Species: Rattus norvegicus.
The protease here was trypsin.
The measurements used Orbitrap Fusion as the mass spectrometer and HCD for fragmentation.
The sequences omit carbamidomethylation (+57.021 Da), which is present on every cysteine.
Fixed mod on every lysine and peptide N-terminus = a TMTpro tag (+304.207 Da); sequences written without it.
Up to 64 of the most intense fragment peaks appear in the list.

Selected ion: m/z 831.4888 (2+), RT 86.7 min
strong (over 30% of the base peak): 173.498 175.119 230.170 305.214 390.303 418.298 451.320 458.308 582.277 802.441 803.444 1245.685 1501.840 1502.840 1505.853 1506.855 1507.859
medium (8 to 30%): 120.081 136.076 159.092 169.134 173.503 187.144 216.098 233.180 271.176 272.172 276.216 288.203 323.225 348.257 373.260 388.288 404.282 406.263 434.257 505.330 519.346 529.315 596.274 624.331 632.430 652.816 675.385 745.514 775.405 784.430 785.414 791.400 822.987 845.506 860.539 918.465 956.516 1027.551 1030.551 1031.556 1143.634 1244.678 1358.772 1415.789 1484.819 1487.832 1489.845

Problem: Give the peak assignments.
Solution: [(175.119, "y1"), (288.203, "y2"), (458.308, "y4"), (802.441, "y7"), (1030.551, "y9"), (1143.634, "y10"), (1244.678, "y11"), (418.298, "b1"), (519.346, "b2"), (632.430, "b3"), (745.514, "b4"), (860.539, "b5"), (271.176, "y2-NH3"), (784.430, "y7-H2O"), (785.414, "y7-NH3"), (390.303, "a1"), (305.214, "cleaved tag"), (1031.556, "y9 13C")]

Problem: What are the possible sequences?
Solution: {"LTILDQSEAVIR": 0.99}